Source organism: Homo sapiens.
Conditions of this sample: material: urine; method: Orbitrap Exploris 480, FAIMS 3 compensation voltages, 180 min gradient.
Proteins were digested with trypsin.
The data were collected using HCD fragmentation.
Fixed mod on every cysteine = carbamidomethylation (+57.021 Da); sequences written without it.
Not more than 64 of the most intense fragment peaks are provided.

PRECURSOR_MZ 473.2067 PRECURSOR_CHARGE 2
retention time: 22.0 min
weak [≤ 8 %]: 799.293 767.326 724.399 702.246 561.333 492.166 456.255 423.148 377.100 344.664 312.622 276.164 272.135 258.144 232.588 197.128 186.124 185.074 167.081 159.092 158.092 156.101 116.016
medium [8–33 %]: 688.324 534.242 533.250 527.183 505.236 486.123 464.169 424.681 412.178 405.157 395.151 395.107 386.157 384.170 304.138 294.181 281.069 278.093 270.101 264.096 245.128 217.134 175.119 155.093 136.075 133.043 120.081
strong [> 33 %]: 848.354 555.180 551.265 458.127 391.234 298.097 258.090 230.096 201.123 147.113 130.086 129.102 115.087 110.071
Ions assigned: 147.113 y1 +K; 294.181 y2 +F; 391.234 y3 +P; 551.265 y4 +C; 688.324 y5 +H; 344.664 y5++; 848.354 y6 +C; 424.681 y6++; 258.090 b2 +PC; 395.151 b3 +H; 555.180 b4 +C; 278.093 b4++; 129.102 y1-H2O; 130.086 y1-NH3; 533.250 y4-H2O; 534.242 y4-NH3; 230.096 a2; 527.183 a4; 217.134 PF-CO internal; 245.128 PF internal; 270.101 CH-CO internal; 298.097 CH internal; 405.157 CPF internal; 458.127 CHC internal; 110.071 imm(H); 120.081 imm(F); 133.043 imm(C(cam))
Interpretation: PCHCPFK 0.99
Mods: only the fixed ones; Chemical formula: C41H60N12O10S2; Error: -0.9 ppm; Cleavages seen: 6 of 6; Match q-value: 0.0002; Protein match: Ganglioside GM2 activator (GM2A, P17900); Position in protein: 135-141; Protein's organism: Homo sapiens; Peptide ends: one end was not made by the enzyme; Order not shown by the fragments: none